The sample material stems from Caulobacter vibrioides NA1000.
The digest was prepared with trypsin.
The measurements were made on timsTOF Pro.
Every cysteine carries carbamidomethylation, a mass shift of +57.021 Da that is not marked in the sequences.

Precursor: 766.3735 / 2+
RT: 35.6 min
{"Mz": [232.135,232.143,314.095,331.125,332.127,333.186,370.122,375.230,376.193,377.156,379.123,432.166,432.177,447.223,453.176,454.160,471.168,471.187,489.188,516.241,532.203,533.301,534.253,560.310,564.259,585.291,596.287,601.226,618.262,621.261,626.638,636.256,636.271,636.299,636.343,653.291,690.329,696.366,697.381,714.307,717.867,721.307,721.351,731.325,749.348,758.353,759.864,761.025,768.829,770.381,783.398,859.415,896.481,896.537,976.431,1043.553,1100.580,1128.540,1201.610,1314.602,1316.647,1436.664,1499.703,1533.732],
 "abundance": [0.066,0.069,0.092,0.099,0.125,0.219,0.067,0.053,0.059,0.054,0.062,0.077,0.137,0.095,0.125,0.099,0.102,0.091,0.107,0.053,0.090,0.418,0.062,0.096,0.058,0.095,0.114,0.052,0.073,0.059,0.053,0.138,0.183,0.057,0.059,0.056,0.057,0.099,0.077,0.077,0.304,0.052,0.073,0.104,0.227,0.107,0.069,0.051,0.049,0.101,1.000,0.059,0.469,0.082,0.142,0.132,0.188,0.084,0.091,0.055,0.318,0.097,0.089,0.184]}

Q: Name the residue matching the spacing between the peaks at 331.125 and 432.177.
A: Gap 101.052: threonine (T), residue mass 101.048.

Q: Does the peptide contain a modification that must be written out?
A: The answer is no.

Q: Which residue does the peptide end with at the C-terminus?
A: R = arginine.

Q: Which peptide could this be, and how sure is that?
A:
- SQDTGFLSYTVTGR (prob. 99%)

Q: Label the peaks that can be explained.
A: [(232.14, "y2+ +GR"), (333.19, "y3+ +T"), (533.30, "y5+ +TV"), (696.37, "y6+ +Y"), (783.40, "y7+ +S"), (896.48, "y8+ +L"), (1043.55, "y9+ +F"), (1100.58, "y10+ +G"), (1201.61, "y11+ +T"), (1316.65, "y12+ +D"), (331.13, "b3+ +SQD"), (432.18, "b4+ +T"), (489.19, "b5+ +G"), (636.26, "b6+ +F"), (749.35, "b7+ +L"), (314.10, "b3-NH3+"), (471.19, "b5-H2O+"), (618.26, "b6-H2O+"), (731.33, "b7-H2O+"), (721.35, "a7+")]